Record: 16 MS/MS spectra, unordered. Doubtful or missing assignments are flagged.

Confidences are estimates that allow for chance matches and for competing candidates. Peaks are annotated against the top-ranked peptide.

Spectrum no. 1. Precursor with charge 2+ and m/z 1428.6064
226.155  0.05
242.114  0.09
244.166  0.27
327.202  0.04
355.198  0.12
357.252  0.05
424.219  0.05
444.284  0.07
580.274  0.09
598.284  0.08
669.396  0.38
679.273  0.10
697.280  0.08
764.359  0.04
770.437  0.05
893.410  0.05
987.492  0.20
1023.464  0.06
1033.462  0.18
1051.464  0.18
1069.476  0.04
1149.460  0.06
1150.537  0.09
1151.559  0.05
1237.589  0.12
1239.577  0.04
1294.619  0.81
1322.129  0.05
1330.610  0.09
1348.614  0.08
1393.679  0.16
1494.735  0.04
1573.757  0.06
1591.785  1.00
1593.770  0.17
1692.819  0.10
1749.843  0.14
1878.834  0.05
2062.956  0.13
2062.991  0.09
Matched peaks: 244.166 = y2 +PK, 357.252 = y3 +L, 444.284 = y4 +S, 669.396 = y6 +PQ, 770.437 = y7 +T, 987.492 = y9 +GC(+57.02), 1150.537 = y10 +Y, 1237.589 = y11 +S, 1294.619 = y12 +G, 1393.679 = y13 +V, 1494.735 = y14 +T, 1591.785 = y15 +P, 1692.819 = y16 +T, 1749.843 = y17 +G, 2062.991 = y20 +PSE, 226.155 = y2-H2O, 1573.757 = y15-H2O, 1023.464 = y20-NH3(2+), 242.114 = b3-H3PO4, 355.198 = b4-H3PO4
Peptide call: TAS(+79.97)ISSS(+79.97)PSEGTPTVGSYGC(+57.02)TPQSLPK, very weak; TASISS(+79.97)S(+79.97)PSEGTPTVGSYGC(+57.02)TPQSLPK, very weak; TASIS(+79.97)SS(+79.97)PSEGTPTVGSYGC(+57.02)TPQSLPK, very weak; T(+79.97)ASISSS(+79.97)PSEGTPTVGSYGC(+57.02)TPQSLPK, very weak
Too few site-determining ions to place the modification firmly.

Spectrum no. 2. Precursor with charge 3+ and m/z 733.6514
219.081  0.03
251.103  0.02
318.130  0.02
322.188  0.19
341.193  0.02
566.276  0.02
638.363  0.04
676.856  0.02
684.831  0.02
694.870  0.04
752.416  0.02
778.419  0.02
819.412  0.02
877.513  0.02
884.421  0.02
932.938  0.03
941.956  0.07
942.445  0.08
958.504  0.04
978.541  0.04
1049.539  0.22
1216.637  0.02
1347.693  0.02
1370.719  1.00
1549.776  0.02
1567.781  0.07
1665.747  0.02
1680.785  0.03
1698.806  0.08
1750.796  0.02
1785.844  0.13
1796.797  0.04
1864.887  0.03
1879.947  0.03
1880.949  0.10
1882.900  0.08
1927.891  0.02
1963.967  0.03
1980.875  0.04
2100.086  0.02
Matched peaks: 341.193 = y3 +HGK, 638.363 = y6 +PSL, 1665.747 = y15, 1796.797 = y16 +M, 1980.875 = y18 +PS, 219.081 = b2 +SM, 778.419 = y8-H3PO4, 978.541 = y10-H3PO4, 1216.637 = y12-H3PO4, 1347.693 = y13-H3PO4, 1567.781 = y15-H3PO4, 1698.806 = y16-H3PO4, 1785.844 = y17-H3PO4, 1882.900 = y18-H3PO4, 941.956 = y18-H3PO4(2+)
Peptide call: SMPSMGYMTHTVS(+79.97)APSLHGK, moderate; SMPSMGYMTHT(+79.97)VSAPSLHGK, very weak
Too few site-determining ions to place the modification firmly.
Protein match: Pleckstrin homology domain-containing family A member 7 (PLEKHA7, Q6IQ23)

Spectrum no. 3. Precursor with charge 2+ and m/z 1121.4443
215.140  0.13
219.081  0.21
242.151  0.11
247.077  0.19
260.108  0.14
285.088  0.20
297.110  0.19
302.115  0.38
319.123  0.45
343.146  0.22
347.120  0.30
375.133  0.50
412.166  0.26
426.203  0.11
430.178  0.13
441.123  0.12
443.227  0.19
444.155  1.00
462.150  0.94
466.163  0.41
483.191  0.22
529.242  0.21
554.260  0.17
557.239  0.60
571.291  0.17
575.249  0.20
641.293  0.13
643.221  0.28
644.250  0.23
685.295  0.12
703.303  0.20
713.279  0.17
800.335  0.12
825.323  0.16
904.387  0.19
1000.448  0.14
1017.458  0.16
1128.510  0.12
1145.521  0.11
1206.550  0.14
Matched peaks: 297.110 = y2 +DY, 483.191 = y3 +W, 643.221 = y4 +C(+57.02), 247.077 = b2 +DM, 375.133 = b3 +Q, 575.249 = b5 +SI, 703.303 = b6 +Q, 904.387 = b8 +NS, 1017.458 = b9 +L, 1145.521 = b10 +Q, 825.323 = y6-H3PO4, 444.155 = b4-H2O, 557.239 = b5-H2O, 685.295 = b6-H2O, 800.335 = b7-NH3, 1000.448 = b9-NH3, 1128.510 = b10-NH3, 219.081 = a2, 242.151 = int. IQ, 260.108 = int. MQ, 302.115 = int. WD, 319.123 = int. C(+57.02)W-CO, 347.120 = int. C(+57.02)W, 441.123 = int. S(+79.97)LC(+57.02), 443.227 = int. SIQN
Peptide call: DMQSIQNSLQSSS(+79.97)LC(+57.02)WDY, weak; DMQSIQNSLQSS(+79.97)SLC(+57.02)WDY, very weak; DMQSIQNSLQS(+79.97)SSLC(+57.02)WDY, very weak
Too few site-determining ions to place the modification firmly.
Protein match: Centrosomal protein of 57 kDa (CEP57, Q86XR8)

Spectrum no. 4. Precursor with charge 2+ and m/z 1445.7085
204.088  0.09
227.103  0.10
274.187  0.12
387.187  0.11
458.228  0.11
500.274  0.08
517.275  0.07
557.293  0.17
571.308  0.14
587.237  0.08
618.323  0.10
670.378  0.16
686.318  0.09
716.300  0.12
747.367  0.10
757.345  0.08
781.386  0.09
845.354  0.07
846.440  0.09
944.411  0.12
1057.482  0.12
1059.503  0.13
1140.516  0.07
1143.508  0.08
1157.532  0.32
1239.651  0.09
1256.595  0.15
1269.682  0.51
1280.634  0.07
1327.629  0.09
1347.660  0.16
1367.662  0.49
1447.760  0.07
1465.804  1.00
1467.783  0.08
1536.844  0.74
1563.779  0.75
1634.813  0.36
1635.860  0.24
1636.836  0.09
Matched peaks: 274.187 = y2 +VR, 716.300 = y6, 944.411 = y8 +VE, 1367.662 = y12, 1563.779 = y14 +PV, 1634.813 = y15 +A, 387.187 = b4, 500.274 = b5 +L, 571.308 = b6 +A, 670.378 = b7 +V, 1157.532 = b11, 1256.595 = b12 +V, 1327.629 = b13 +A, 517.275 = y5-H3PO4, 618.323 = y6-H3PO4, 747.367 = y7-H3PO4, 846.440 = y8-H3PO4, 1269.682 = y12-H3PO4, 1465.804 = y14-H3PO4, 1536.844 = y15-H3PO4, 1140.516 = b11-NH3
Peptide call: LSDALAVEDDQVAPVPLNVVETSSS(+79.97)VR, weak; LSDALAVEDDQVAPVPLNVVETSS(+79.97)SVR, very weak; LSDALAVEDDQVAPVPLNVVETS(+79.97)SSVR, very weak
Too few site-determining ions to place the modification firmly.
Protein match: Kinectin (KTN1, Q86UP2)

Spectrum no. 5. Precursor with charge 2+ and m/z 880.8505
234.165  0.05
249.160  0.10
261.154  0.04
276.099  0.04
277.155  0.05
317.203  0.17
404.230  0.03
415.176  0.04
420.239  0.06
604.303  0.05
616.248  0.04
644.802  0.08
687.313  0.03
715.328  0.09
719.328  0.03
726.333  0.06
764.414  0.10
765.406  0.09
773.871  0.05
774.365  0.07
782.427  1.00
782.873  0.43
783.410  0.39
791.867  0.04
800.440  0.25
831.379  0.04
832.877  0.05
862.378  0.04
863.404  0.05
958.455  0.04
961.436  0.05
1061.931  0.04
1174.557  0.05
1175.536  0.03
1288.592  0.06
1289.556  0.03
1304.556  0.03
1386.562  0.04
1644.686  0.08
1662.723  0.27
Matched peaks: 261.154 = y2 +NK, 277.155 = b2 +LY, 604.303 = y5-H3PO4, 1386.562 = y11-H3PO4, 961.436 = b8-H3PO4, 249.160 = a2
Peptide call: LYNSEES(+79.97)RPYT(+79.97)NK, weak; LYNS(+79.97)EESRPYT(+79.97)NK, very weak; LYNSEES(+79.97)RPY(+79.97)TNK, very weak
Too few site-determining ions to place the modification firmly.
Protein match: Cyclin-dependent kinase 12 (CDK12, Q9NYV4)

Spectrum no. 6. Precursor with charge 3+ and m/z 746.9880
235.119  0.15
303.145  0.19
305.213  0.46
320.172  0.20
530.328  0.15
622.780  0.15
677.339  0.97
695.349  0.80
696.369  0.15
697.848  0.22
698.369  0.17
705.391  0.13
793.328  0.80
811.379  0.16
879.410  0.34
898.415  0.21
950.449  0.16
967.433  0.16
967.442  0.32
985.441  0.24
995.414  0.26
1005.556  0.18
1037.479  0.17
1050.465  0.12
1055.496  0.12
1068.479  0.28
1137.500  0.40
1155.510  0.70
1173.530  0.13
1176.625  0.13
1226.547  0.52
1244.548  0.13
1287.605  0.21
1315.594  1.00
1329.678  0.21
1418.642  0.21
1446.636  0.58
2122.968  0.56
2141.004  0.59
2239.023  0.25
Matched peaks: 793.328 = y7, 995.414 = y9 +AM, 320.172 = b2 +YR, 811.379 = b7, 898.415 = b8 +S, 985.441 = b9 +S, 1173.530 = b11 +TS, 1244.548 = b12 +A, 622.780 = b12(2+), 1315.594 = b13 +A, 1446.636 = b14 +M, 695.349 = y7-H3PO4, 1055.496 = y11-H3PO4, 303.145 = b2-NH3, 967.433 = b9-H2O, 1068.479 = b10-H2O, 1155.510 = b11-H2O, 1226.547 = b12-H2O, 1287.605 = a13, 1418.642 = a14, 235.119 = int. PH
Peptide call: YRPGYSSSSTSAAMPHS(+79.97)SSAK, very weak; YRPGYSSSSTSAAMPHSS(+79.97)SAK, very weak; YRPGYSSSSTSAAMPHSSS(+79.97)AK, very weak
Too few site-determining ions to place the modification firmly.
Protein match: Palmitoyltransferase ZDHHC5 (ZDHHC5, Q9C0B5)

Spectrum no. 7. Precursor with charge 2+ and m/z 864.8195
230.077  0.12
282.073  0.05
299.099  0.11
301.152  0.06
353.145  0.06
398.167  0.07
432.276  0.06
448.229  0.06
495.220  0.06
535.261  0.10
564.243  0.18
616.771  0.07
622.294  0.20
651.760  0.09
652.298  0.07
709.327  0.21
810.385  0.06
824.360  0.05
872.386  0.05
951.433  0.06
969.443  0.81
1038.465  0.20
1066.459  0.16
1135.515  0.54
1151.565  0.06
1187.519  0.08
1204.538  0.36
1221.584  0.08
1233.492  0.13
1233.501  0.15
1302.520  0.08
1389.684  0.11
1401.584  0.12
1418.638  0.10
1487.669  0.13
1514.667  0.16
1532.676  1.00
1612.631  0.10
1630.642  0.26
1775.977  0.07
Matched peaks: 448.229 = y3 +SWR, 535.261 = y4 +S, 622.294 = y5 +S, 709.327 = y6 +S, 872.386 = y7 +Y, 969.443 = y8 +P, 1233.492 = y10 +PS(+79.97), 230.077 = b3 +GGD, 951.433 = y8-H2O, 1038.465 = y9-H3PO4, 1135.515 = y10-H3PO4, 1302.520 = y11-H3PO4, 651.760 = y11-H3PO4(2+), 1401.584 = y12-H3PO4, 398.167 = b5-H3PO4, 495.220 = b6-H3PO4
Peptide call: GGDVS(+79.97)PS(+79.97)PYSSSSWR, very strong
Modifications: phosphorylation on S5 and phosphorylation on S7; Theoretical neutral mass: 1727.6230 Da; Precursor error: +0.9 ppm; Cleavages seen: 8 of 14; Protein match: Cyclin-dependent kinase 13 (CDK13, Q14004); Stretches of unproven order: G1-D3, V4-S5, P6-S7, S13-R15

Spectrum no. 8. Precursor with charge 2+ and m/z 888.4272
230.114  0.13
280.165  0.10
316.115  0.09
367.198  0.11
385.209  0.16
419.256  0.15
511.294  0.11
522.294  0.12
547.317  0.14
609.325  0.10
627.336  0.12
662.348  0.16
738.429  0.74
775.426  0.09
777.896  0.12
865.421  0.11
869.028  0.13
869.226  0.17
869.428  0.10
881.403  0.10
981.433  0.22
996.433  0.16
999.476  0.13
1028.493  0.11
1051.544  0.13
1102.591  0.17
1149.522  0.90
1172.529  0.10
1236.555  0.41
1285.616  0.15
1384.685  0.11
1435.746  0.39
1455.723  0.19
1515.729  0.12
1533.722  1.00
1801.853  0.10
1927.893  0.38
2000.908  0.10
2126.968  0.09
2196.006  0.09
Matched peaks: 981.433 = y9, 1149.522 = y11 +PA, 1236.555 = y12 +S, 1533.722 = y15 +PSL, 627.336 = b6, 1051.544 = y11-H3PO4, 1435.746 = y15-H3PO4, 522.294 = b5-H2O, 609.325 = b6-H2O, 385.209 = int. PSLS
Peptide call: ELPSLSPAPDTGLS(+79.97)PSK, weak; ELPSLSPAPDTGLSPS(+79.97)K, weak
Too few site-determining ions to place the modification firmly.
Protein match: Phosphatidylinositol 4-kinase beta (PI4KB, Q9UBF8)

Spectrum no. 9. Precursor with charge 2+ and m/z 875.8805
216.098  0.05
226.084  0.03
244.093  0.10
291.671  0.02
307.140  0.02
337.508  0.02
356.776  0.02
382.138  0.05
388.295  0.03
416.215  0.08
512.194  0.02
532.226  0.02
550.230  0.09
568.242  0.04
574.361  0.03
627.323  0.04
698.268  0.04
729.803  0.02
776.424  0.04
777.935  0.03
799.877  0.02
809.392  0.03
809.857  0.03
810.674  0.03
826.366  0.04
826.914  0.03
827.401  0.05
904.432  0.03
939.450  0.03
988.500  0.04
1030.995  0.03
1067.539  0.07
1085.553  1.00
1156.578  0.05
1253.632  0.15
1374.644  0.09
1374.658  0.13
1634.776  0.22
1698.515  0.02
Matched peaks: 388.295 = y3 +KLK, 574.361 = y5 +AD, 776.424 = y7 +SD, 988.500 = y9 +PD, 1085.553 = y10 +P, 1156.578 = y11 +A, 1253.632 = y12 +P, 627.323 = y12(2+), 244.093 = b2 +NE, 1067.539 = y10-H2O, 809.857 = y15-H2O(2+), 226.084 = b2-H2O, 568.242 = b6-H3PO4, 216.098 = a2
Peptide call: NESS(+79.97)PAPPDSDADKLK, moderate; NES(+79.97)SPAPPDSDADKLK, very weak
Too few site-determining ions to place the modification firmly.
Protein match: Nonsense-mediated mRNA decay factor SMG8 (SMG8, Q8ND04)

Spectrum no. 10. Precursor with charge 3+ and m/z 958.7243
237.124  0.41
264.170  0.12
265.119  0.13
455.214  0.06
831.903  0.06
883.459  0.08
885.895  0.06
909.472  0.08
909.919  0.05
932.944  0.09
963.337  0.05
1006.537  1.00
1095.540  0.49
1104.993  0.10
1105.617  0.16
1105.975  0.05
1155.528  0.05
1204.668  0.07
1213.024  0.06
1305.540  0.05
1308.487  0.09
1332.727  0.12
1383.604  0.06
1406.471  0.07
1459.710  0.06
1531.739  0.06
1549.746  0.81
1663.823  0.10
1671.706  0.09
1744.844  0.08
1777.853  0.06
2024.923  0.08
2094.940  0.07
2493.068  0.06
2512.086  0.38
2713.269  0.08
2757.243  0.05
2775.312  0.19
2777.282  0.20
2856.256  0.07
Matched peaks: 883.459 = y7, 1095.540 = y9 +PD, 1549.746 = y13, 1777.853 = y15 +DI, 932.944 = y16(2+) +S, 2024.923 = y17 +C(+57.02), 1305.540 = y22(2+), 265.119 = b2 +TY, 1531.739 = y13-H2O, 1104.993 = y19-H3PO4(2+), 1213.024 = y21-H3PO4(2+), 2512.086 = y22-H3PO4, 237.124 = a2, 455.214 = int. PLED
Peptide call: TYSDTDS(+79.97)C(+57.02)SDIPLEDPDRPVHC(+57.02)SK, moderate; TYSDT(+79.97)DSC(+57.02)SDIPLEDPDRPVHC(+57.02)SK, very weak; TYSDTDSC(+57.02)S(+79.97)DIPLEDPDRPVHC(+57.02)SK, very weak
Too few site-determining ions to place the modification firmly.
Protein match: Pleckstrin homology domain-containing family A member 3 (PLEKHA3, Q9HB20)

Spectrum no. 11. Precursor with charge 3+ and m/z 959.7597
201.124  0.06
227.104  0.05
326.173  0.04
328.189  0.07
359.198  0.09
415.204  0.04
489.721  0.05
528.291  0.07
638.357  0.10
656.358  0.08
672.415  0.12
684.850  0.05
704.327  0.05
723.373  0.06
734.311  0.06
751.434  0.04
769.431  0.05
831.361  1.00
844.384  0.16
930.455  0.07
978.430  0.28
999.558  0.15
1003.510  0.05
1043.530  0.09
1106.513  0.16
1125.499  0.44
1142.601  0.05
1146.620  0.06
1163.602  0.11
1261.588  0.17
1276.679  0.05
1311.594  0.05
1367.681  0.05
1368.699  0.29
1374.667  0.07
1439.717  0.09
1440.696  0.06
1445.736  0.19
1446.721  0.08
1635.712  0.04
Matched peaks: 734.311 = y7, 831.361 = y8 +P, 978.430 = y9 +F, 489.721 = y9(2+), 1125.499 = y10 +F, 1311.594 = y12 +SV, 201.124 = b2 +SL, 359.198 = b4 +GT, 656.358 = b7 +PTV, 769.431 = b8 +I, 1261.588 = y23-H3PO4(2+), 638.357 = b7-H2O, 751.434 = b8-H2O, 1635.712 = b15-H2O
Peptide call: SLGTPTVIC(+57.02)T(+79.97)PTEESVFFPGNGESDR, moderate; SLGTPTVIC(+57.02)TPT(+79.97)EESVFFPGNGESDR, very weak; SLGTPT(+79.97)VIC(+57.02)TPTEESVFFPGNGESDR, very weak
Too few site-determining ions to place the modification firmly.
Protein match: Outer kinetochore KNL1 complex subunit KNL1 (KNL1, Q8NG31)

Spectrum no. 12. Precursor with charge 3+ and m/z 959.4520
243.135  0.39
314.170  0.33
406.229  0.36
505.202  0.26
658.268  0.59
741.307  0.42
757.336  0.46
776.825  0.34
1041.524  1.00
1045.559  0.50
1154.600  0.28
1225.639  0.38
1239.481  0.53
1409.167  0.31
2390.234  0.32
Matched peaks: 406.229 = y4, 1041.524 = y10, 1154.600 = y11 +I, 1225.639 = y12 +A, 658.268 = b6, 757.336 = b7 +V, 1239.481 = b11, 243.135 = int. LE, 314.170 = int. IEA
Peptide call: NADDLEVSS(+79.97)DIIEAVAISSNSFITTGK, weak; NADDLEVS(+79.97)SDIIEAVAISSNSFITTGK, very weak
Too few site-determining ions to place the modification firmly.
Protein match: Lipopolysaccharide-responsive and beige-like anchor protein (LRBA, P50851)

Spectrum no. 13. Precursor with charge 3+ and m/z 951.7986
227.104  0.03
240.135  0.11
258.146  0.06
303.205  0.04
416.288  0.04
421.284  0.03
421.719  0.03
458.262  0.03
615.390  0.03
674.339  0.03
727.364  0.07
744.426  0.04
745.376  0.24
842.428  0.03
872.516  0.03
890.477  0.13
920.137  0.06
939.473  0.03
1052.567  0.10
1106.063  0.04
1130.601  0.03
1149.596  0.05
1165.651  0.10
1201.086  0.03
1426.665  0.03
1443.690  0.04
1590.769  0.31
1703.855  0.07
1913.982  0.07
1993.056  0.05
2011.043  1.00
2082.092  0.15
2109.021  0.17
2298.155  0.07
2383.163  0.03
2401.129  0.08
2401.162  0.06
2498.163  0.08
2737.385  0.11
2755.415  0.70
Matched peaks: 303.205 = y3 +GVK, 416.288 = y4 +L, 615.390 = y6 +AQ, 744.426 = y7 +E, 872.516 = y8 +K, 1130.601 = y10 +EE, 2109.021 = y18, 258.146 = b2 +KE, 458.262 = b4 +TV, 674.339 = b6 +SE, 745.376 = b7 +A, 842.428 = b8 +P, 421.719 = b8(2+), 939.473 = b9 +P, 1052.567 = b10 +L, 1165.651 = b11 +L, 1443.690 = y13-H3PO4, 1590.769 = y14-H3PO4, 1703.855 = y15-H3PO4, 1913.982 = y17-H3PO4, 2011.043 = y18-H3PO4, 2082.092 = y19-H3PO4, 1106.063 = y20-H3PO4(2+), 2298.155 = y21-H3PO4, 240.135 = b2-H2O, 727.364 = b7-H2O, 421.284 = int. PPLL
Peptide call: KETVSEAPPLLFS(+79.97)DEEEKEAQLGVK, very strong
Modifications: phosphorylation on S13; Theoretical neutral mass: 2852.3733 Da; Precursor error: +0.3 ppm; Cleavages seen: 14 of 24; Stretches of unproven order: K1-E2, T3-V4, S5-E6, F12-E15, A20-Q21, G23-K25

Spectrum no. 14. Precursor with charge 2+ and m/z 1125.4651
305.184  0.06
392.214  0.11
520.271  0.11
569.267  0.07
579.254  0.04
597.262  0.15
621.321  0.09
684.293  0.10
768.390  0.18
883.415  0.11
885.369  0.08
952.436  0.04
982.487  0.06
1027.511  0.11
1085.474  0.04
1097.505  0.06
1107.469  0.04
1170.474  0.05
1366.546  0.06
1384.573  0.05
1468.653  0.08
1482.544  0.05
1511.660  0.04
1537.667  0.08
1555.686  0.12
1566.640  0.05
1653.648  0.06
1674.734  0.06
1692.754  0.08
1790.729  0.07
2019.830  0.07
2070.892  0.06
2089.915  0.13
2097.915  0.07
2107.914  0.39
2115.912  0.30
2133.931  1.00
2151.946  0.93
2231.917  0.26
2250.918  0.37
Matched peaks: 305.184 = y3 +SAK, 392.214 = y4 +S, 520.271 = y6 +GA, 621.321 = y7 +T, 768.390 = y8 +F, 883.415 = y9 +D, 982.487 = y10 +V, 1097.505 = y11 +D, 1566.640 = y15, 1653.648 = y16 +S, 1790.729 = y17 +H, 2019.830 = y20 +GTA, 597.262 = b6, 684.293 = b7 +S, 885.369 = b9 +SN, 1482.544 = b14, 1468.653 = y15-H3PO4, 1555.686 = y16-H3PO4, 1692.754 = y17-H3PO4, 579.254 = b6-H2O, 1170.474 = b12-H3PO4, 1384.573 = b14-H3PO4, 569.267 = a6
Peptide call: TEGTAHSSNTS(+79.97)DVDFTGASSAK, moderate; TEGTAHSSNT(+79.97)SDVDFTGASSAK, very weak
Too few site-determining ions to place the modification firmly.
Protein match: Metal-response element-binding transcription factor 2 (MTF2, Q9Y483)

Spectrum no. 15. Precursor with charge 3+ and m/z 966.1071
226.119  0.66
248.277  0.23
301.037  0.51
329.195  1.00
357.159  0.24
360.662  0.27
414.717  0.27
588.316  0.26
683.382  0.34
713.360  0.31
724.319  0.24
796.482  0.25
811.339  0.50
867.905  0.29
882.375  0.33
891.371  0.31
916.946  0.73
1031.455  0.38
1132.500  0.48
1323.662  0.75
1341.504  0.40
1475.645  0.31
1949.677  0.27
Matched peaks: 329.195 = y3 +PGR, 811.339 = y7, 882.375 = y8 +A, 683.382 = b6, 796.482 = b7 +L, 1323.662 = b12, 713.360 = y7-H3PO4, 1031.455 = y10-H3PO4, 1132.500 = y11-H3PO4, 1341.504 = y12-NH3, 1475.645 = y14-H3PO4, 588.316 = b11-NH3(2+), 226.119 = int. PQ, 357.159 = int. PQM
Peptide call: RLELGNLGNPQMSQQTSC(+57.02)ASLDS(+79.97)PGR, strong
Modifications: carbamidomethylation on C18 and phosphorylation on S23; Theoretical neutral mass: 2895.3005 Da; Precursor error: -0.3 ppm; Cleavages seen: 6 of 25; Protein match: Origin recognition complex subunit 1 (ORC1, Q13415); Stretches of unproven order: R1-N6, G8-M12, S13-C18, S20-S23, P24-R26

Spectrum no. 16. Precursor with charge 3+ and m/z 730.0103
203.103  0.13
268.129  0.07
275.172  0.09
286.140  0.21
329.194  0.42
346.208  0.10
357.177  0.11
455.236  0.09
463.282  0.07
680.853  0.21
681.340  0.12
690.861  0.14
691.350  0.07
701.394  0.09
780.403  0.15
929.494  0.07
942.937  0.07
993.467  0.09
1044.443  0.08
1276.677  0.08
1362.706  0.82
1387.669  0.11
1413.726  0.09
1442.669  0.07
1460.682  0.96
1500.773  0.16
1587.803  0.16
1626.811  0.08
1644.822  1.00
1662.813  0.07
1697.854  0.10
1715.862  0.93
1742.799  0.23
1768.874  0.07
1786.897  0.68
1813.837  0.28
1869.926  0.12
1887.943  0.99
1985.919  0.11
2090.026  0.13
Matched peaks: 329.194 = y3 +PGR, 1742.799 = y17, 1813.837 = y18 +A, 942.937 = y19(2+) +A, 1985.919 = y20 +T, 993.467 = y20(2+), 203.103 = b2 +TT, 455.236 = y5-H3PO4, 780.403 = y8-H3PO4, 1276.677 = y13-H3PO4, 1413.726 = y14-H3PO4, 1500.773 = y15-H3PO4, 1587.803 = y16-H3PO4, 1644.822 = y17-H3PO4, 1715.862 = y18-H3PO4, 1786.897 = y19-H3PO4, 1887.943 = y20-H3PO4, 286.140 = b3-H2O, 357.177 = b4-H2O
Peptide call: TTTAAGSSHSRPGVPVEGS(+79.97)PGR, very strong
Modifications: phosphorylation on S19; Theoretical neutral mass: 2187.0070 Da; Precursor error: +1.0 ppm; Cleavages seen: 5 of 21; Protein match: Metal transporter CNNM3 (CNNM3, Q8NE01); Stretches of unproven order: G6-S19, P20-R22

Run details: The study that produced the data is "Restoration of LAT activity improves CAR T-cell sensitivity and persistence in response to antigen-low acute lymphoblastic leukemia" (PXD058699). Sample: Homo sapiens. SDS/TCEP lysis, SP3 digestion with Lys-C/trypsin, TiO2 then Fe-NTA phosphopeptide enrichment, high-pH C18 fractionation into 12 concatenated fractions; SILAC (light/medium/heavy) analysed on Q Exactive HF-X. The peptides come from proteins digested with trypsin. The experiment used Q Exactive HF-X as its mass spectrometer. Peaks come from MaxQuant's processed lists, in which most multiply charged fragments are given as 1+.